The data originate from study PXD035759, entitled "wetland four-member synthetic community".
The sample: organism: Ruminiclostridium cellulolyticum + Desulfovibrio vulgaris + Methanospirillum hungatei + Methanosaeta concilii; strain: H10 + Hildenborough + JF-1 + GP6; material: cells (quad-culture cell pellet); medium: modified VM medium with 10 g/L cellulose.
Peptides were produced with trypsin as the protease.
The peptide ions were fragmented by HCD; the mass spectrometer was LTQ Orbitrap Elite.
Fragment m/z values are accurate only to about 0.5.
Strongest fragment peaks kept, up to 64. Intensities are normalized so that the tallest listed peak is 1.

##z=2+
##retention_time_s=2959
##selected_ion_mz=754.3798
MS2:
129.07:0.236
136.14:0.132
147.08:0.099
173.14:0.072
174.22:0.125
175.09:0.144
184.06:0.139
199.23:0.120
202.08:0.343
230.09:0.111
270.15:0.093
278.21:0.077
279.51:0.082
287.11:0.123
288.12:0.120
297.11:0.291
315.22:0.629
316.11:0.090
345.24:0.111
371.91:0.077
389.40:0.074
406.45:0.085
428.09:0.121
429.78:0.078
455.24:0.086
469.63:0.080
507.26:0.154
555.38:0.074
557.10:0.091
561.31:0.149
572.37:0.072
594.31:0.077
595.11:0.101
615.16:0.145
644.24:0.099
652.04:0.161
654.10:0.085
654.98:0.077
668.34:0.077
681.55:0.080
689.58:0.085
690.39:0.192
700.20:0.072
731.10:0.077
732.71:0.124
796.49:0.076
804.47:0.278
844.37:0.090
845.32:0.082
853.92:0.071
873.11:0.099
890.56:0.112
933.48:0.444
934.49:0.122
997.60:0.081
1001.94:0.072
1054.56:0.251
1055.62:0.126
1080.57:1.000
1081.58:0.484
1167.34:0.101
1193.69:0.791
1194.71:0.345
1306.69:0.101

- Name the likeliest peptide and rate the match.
  NSILFENEWSIR
Assignment confidence: very strong, 99%

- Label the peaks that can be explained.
  175.09 -> y1, 561.31 -> y4, 690.39 -> y5, 804.47 -> y6, 933.48 -> y7, 1080.57 -> y8, 1193.69 -> y9, 1306.69 -> y10, 654.10 -> y10^2+, 202.08 -> b2, 315.22 -> b3, 270.15 -> y2-H2O, 184.06 -> b2-H2O, 297.11 -> b3-H2O, 174.22 -> a2, 287.11 -> a3, 934.49 -> y7 M+1, 1081.58 -> y8 M+1, 1194.71 -> y9 M+1

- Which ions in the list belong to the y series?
  y1, y4, y5, y6, y7, y8, y9 and y10.

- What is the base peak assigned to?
  Assignment for m/z 1080.57: y8, i.e. the last 8 residues (FENEWSIR), charge 1+.

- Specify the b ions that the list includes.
  b2 and b3.